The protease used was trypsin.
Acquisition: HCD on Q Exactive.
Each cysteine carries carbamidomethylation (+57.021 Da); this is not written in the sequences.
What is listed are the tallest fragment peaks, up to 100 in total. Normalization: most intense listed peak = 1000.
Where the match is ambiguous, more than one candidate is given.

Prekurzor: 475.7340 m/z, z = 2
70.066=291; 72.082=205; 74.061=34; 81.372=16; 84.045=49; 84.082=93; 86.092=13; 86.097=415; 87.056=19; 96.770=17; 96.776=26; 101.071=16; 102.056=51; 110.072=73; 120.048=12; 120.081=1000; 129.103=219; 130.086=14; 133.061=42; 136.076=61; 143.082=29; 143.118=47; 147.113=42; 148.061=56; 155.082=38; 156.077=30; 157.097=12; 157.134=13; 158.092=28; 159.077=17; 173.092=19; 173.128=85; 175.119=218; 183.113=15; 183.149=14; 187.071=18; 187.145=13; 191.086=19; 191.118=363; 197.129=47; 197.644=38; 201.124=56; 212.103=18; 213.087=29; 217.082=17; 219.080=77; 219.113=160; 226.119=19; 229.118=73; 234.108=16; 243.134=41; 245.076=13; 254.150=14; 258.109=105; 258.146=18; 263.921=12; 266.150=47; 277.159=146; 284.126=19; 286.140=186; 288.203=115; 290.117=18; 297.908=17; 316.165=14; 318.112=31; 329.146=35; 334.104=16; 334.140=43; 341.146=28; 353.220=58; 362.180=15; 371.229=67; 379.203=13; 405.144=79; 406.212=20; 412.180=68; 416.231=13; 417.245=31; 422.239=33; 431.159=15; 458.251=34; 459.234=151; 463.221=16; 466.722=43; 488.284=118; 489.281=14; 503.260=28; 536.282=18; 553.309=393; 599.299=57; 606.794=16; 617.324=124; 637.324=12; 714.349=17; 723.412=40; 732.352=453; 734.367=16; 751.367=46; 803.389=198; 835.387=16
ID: FADEAELR
Probability: 99%
Next best: none
Modifications: none
Molecular formula: C41H63N11O15
Calculated monoisotopic mass: 949.4505 Da
Mass error: +3.1 ppm
Bonds covered: 7 of 7
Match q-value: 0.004
Observed mass: 949.453 Da
Annotation: 175.12 = y1 | 288.20 = y2 | 417.25 = y3 | 488.28 = y4 | 617.32 = y5 | 732.35 = y6 | 803.39 = y7 | 219.11 = b2 | 334.14 = b3 | 158.09 = y1-17 | 191.12 = a2 | 466.72 = precursor-18^2 | 159.08 = AD-28 internal | 187.07 = AD internal | 217.08 = DE-28 internal | 243.13 = EL internal | 245.08 = DE internal | 84.05 = E-18 immonium | 86.10 = L/I immonium | 102.06 = E immonium | 120.08 = F immonium